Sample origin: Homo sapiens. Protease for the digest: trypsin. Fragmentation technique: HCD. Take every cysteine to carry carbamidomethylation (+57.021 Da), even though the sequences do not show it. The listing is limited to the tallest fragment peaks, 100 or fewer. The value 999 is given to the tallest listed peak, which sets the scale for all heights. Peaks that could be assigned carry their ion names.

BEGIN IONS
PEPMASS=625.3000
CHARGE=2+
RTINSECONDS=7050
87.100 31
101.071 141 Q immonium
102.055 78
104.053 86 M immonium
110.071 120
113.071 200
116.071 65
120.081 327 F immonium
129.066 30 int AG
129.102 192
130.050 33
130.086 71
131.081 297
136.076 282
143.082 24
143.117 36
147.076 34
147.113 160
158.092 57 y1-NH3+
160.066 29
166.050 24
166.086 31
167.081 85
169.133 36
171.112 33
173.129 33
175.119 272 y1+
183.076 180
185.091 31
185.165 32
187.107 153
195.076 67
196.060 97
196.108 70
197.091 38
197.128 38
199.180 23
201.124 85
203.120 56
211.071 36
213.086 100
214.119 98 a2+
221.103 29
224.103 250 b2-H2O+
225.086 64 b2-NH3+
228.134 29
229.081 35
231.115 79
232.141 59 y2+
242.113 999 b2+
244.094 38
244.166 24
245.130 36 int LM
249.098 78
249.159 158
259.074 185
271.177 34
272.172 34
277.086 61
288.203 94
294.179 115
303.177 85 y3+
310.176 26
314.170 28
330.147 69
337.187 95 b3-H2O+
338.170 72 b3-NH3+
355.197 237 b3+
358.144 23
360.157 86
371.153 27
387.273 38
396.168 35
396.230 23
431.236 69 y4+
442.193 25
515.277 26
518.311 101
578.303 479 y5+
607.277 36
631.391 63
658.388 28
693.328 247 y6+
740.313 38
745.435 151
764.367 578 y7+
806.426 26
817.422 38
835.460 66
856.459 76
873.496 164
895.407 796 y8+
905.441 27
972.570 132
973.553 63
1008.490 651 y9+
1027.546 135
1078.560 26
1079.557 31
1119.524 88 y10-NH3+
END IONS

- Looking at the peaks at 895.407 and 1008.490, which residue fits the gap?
  Spacing 113.083 -> leucine or isoleucine (L/I), residue mass 113.084.

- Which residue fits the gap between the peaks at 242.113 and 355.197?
  The spacing of 113.084 matches leucine or isoleucine (L/I), whose residue mass is 113.084.

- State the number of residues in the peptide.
  The peptide has 11 residues.

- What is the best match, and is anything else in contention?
  1. (ac)-AQLMADFQAGR	secure